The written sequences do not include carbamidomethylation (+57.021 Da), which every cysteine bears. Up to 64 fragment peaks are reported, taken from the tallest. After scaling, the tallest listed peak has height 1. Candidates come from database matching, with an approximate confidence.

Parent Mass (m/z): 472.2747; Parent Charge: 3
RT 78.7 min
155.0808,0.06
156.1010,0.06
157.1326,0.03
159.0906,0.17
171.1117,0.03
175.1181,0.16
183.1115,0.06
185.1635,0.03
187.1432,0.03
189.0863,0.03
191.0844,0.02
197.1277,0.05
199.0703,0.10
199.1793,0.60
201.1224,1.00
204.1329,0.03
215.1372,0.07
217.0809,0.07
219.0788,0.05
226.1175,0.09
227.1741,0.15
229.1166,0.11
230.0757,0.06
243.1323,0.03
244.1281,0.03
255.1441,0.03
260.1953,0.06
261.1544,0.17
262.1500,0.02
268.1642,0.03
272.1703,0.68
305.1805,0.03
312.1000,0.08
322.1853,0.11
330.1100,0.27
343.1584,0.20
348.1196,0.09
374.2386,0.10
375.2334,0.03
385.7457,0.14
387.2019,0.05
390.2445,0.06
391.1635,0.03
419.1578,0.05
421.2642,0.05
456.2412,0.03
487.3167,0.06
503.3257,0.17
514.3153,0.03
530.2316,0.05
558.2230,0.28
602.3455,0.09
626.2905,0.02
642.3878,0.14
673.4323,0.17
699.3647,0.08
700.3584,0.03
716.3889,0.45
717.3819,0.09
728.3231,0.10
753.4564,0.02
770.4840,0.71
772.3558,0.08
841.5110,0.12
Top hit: LIESMAPGIISRK
Posterior probability: 99%
Theoretical neutral mass: 1413.8014 Da; Intensity explained: 32%; Bonds covered: 6 of 12; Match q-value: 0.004; Observed mass: 1413.802 Da
Explained peaks:
mz,ion
199.1793,a2+
226.1175,int(APG)
227.1741,b2+
268.1642,int(PGI)
330.1100,int(ESM-H2O)
348.1196,int(ESM)
385.7457,y7++
390.2445,y3+
419.1578,int(ESMA)
421.2642,y8++
503.3257,y4+
673.4323,y6+
753.4564,y7-NH3+
770.4840,y7+

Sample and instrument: Digestion protease: trypsin. Spectrometer: Q Exactive.